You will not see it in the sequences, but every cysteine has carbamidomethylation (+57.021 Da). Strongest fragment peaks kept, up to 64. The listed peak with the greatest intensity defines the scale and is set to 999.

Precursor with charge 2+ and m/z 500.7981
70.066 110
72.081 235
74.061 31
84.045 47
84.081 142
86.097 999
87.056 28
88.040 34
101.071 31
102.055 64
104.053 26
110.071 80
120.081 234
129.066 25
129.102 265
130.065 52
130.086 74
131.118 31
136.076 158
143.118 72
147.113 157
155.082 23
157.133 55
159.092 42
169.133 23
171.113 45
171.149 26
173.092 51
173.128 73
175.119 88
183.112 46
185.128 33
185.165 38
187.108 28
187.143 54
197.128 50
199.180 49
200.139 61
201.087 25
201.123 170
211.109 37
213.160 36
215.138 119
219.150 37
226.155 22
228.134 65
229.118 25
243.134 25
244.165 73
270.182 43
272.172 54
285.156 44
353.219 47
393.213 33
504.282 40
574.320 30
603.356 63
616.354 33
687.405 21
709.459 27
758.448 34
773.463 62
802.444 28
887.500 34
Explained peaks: y(1) +K (147.11), y(2) +P (244.17), y(4) +M[+15.9949]L (504.28), y(5) +V (603.36), y(7) +GL (773.46), y(8) +N (887.50), b(2) +IN (228.13), b(3) +G (285.16), y(1)-H2O (129.10), y(1)-NH3 (130.09), y(2)-H2O (226.16), y(7)-CH4SO (709.46), b(2)-NH3 (211.11), a(2) (200.14), internal GL-CO (143.12), internal GL (171.11), internal LV-CO (185.17), internal LV (213.16), internal GLV (270.18), imm(P) (70.07), imm(V) (72.08), imm(K-NH3) (84.08), imm(L/I) (86.10), imm(N) (87.06), imm(M) (104.05)
Best candidate: INGLVM[+15.9949]LPK
Assignment confidence: 99%
Other contenders: n/a
PTMs: oxidation on M6
Precursor mass error: +3.0 ppm
Bond coverage: 7 of 8
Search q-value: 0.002
Residues whose order the peaks leave open: M6-L7

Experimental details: Digestion was done with trypsin.